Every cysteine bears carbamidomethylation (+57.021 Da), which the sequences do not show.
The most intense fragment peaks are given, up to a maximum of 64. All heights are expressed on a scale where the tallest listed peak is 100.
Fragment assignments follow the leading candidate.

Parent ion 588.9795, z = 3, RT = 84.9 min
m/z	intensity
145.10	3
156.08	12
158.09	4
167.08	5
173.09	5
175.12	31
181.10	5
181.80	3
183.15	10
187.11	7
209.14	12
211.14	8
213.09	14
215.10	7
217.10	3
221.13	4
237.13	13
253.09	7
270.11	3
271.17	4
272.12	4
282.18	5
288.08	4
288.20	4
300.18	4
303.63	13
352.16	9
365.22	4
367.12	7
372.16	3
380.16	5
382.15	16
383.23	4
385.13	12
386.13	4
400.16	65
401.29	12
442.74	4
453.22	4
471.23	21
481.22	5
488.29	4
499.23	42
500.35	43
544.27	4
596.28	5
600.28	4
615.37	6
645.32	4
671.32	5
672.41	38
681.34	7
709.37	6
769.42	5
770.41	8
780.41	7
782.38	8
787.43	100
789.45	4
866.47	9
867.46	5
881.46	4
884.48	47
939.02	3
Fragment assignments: 175.12 [y1], 288.20 [y2], 401.29 [y3], 500.35 [y4], 672.41 [y6], 787.43 [y7], 884.48 [y8], 442.74 [y8^2], 400.16 [b3], 499.23 [b4], 596.28 [b5], 709.37 [b6], 780.41 [b7], 158.09 [y1-NH3], 271.17 [y2-NH3], 769.42 [y7-H2O], 770.41 [y7-NH3], 866.47 [y8-H2O], 867.46 [y8-NH3], 382.15 [b3-H2O], 481.22 [b4-H2O], 372.16 [a3], 471.23 [a4], 145.10 [int. AT-CO], 173.09 [int. AT], 183.15 [int. PL-CO], 187.11 [int. DV-CO], 209.14 [int. HV-CO], 211.14 [int. PL], 213.09 [int. PN[Deamidated]], 215.10 [int. DV], 237.13 [int. HV], 253.09 [int. DH], 270.11 [int. PN[Deamidated]G], 282.18 [int. PLA], 288.08 [int. N[Deamidated]GD], 352.16 [int. DHV], 383.23 [int. PLAT], 385.13 [int. PN[Deamidated]GD]
Possible sequences:
1. FDHVPLATPN[Deamidated]GDVLIR: probable, 90%
Modifications: deamidation on N10
Molecular formula: C80H125N21O24
Theoretical neutral mass: 1763.9206 Da
Explained intensity: 83%
Backbone bonds with an ion: 12 of 15
Source protein: ATP-binding cassette sub-family D member 3 (ABCD3, P28288)
Protein's organism: Homo sapiens

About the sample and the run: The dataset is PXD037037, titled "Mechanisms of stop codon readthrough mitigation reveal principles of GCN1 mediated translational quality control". Species in the dataset: Caenorhabditis elegans and Homo sapiens. The digesting enzyme was trypsin. Run on Q Exactive HF, fragmented with HCD.